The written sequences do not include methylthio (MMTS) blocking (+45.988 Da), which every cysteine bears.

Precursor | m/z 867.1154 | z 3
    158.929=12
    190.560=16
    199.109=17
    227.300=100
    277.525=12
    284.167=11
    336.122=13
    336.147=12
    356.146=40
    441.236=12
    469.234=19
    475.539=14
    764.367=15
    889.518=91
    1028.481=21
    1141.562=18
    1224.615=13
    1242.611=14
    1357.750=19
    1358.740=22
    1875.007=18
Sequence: KIEDFMYTITPEEIPFQLGLSK
Match probability: 60%
Competing matches: another sequence or form (confidence 40%)
Observed mass: 2598.324 Da
Fragment annotation: TP internal 199.109 | PEE internal 356.146 | ITPE internal 441.236 | b4-NH3 469.234 | b6 764.367 | y8 889.518 | b8 1028.481 | b9 1141.562 | b10 1242.611 | y12 1357.750

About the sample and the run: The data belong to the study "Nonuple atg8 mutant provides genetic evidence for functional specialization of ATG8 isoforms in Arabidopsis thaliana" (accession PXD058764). This sample is of Arabidopsis thaliana origin. Sample details: strain: Col-0; material: seedlings, 7-day-old; extract: streptavidin pull-down of biotinylated proteins, on-bead trypsin digest. Protein digestion was performed with trypsin. Recorded with HCD fragmentation (instrument: Orbitrap Exploris 480).